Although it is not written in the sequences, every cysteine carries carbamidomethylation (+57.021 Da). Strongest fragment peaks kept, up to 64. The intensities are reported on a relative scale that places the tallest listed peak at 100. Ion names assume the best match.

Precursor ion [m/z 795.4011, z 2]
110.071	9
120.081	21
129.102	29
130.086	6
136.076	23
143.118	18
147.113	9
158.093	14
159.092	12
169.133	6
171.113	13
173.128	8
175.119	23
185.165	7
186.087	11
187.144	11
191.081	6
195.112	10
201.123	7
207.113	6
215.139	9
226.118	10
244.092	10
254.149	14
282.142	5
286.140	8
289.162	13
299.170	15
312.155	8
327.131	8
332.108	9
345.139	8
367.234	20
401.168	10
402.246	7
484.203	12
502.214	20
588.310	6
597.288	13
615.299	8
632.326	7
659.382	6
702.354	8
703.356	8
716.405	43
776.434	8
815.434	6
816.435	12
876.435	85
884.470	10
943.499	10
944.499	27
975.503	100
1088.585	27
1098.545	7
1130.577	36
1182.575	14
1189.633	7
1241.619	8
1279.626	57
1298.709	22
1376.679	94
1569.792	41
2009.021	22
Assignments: a2 at 143.118 | y1-NH3 at 158.093 | b2 at 171.113 | y1 at 175.119 | b3 at 286.140 | y2 at 289.162 | internal-DDT at 332.108 | b4 at 401.168 | y3 at 402.246 | b5-H2O at 484.203 | b5 at 502.214 | b6-H2O at 597.288 | b6 at 615.299 | y6 at 659.382 | y7 at 716.405 | y8 at 876.435 | y9 at 975.503 | y10 at 1088.585 | y11 at 1189.633
Best hit: GLDDTIVCGGSLINR
P(correct): 99%
Modifications: only the fixed ones
Chemical formula: C65H112N20O24S
Precursor mass error: -0.2 ppm
Explained intensity: 39%
Backbone bonds with an ion: 11 of 14
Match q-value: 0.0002
Protein match: Peptidase S1 domain-containing protein (NEMVEDRAFT_v1g85993, A7RLC0)
Position in protein: 30-44
Observed mass: 1588.788 Da
Order taken from the database: G1-L2, G10-L12

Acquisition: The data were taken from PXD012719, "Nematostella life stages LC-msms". Sample organism: Nematostella vectensis. The proteins had been digested by trypsin. Instrument used: Q Exactive. These are deconvoluted peaks, so an ion of higher charge, the precursor included, can appear at its 1+ m/z.